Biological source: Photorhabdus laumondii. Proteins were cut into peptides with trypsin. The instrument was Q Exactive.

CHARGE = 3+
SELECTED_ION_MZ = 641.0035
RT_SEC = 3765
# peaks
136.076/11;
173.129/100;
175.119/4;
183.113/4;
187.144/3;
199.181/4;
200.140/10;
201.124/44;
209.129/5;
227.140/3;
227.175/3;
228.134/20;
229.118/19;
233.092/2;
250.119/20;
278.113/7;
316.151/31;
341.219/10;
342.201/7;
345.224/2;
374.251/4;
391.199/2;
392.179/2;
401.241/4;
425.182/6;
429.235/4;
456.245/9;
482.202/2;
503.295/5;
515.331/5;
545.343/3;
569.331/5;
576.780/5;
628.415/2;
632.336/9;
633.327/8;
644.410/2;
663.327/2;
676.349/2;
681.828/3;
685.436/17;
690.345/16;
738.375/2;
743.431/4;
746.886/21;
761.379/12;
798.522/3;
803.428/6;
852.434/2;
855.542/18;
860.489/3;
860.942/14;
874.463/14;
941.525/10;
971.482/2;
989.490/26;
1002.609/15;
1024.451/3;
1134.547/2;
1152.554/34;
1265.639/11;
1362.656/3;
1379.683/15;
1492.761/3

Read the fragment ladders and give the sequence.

The precursor m/z of 641.0035 at charge 3+ translates to a neutral mass of 1919.989 Da.

From the C-terminus, the y series, with water plus one proton (19.018) as its origin:
y 374.251: +355.233 = unidentified residues
y 503.295: +129.044 = E
y 632.336: +129.041 = E
y 761.379: +129.043 = E
y 874.463: +113.084 = L/I
y 989.490: +115.027 = D
y 1152.554: +163.064 = Y
y 1265.639: +113.085 = L/I
y 1379.683: +114.044 = N
y 1492.761: +113.078 = L/I
Between the last y ion and the whole peptide (MH+): 428.23 = unidentified residues

b ladder (N-terminus first), start = proton (1.007):
b2 201.124: +200.117 = tentatively L/I + S, or T + V, order unknown
b3 316.151: +115.027 = D
b4 429.235: +113.084 = L/I

Partial sequence: (200.117 Da)DLLNLYDLEEE(355.233 Da). L = Leu or Ile.

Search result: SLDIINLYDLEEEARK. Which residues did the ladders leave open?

Gap 200.117 -> SL (200.116)
Gap 355.233 -> ARK (355.233)
Calculated mass 1919.984 Da; observed 1919.989 Da.

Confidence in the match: high
Fragment matches: imm(Y) 136.076, a2 173.129, b2-H2O 183.113, int. II-CO 199.181, int. IN-CO 200.140, b2 201.124, int. II 227.175, int. IN 228.134, int. LD 229.118, b3 316.151, int. IIN 341.219, int. LDI 342.201, y3 374.251, int. NLY 391.199, int. LYD 392.179, a4 401.241, b4 429.235, int. DIIN 456.245, y4 503.295, y9²⁺ 576.780, y5 632.336, y10²⁺ 633.327, y11-NH3²⁺ 681.828, y11²⁺ 690.345, y12-NH3²⁺ 738.375, y12²⁺ 746.886, y6 761.379, y13²⁺ 803.428, y14-NH3²⁺ 852.434, y14²⁺ 860.942, y7 874.463, y8-H2O 971.482, y8 989.490, y9-H2O 1134.547, y9 1152.554, y10 1265.639, y11-NH3 1362.656, y11 1379.683, y12 1492.761